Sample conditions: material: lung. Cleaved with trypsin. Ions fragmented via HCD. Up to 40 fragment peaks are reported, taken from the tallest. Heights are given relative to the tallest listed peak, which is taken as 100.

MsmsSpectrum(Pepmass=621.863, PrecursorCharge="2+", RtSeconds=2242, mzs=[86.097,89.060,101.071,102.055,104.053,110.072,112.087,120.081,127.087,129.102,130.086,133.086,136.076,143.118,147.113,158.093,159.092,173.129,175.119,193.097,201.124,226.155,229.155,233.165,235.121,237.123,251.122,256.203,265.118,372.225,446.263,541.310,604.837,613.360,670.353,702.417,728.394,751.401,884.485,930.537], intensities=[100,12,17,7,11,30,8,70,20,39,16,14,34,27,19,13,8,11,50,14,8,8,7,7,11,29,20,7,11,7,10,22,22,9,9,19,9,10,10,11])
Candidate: (cam)-RVLDELTLAR, probability 60%
Measured neutral mass: 1241.711 Da
Fragment annotation:
imm(L/I)	86.097
imm(E)	102.055
imm(R-NH3)	112.087
y1-NH3	158.093
y1	175.119
b4	541.310
b5	670.353
y6	702.417
b7	884.485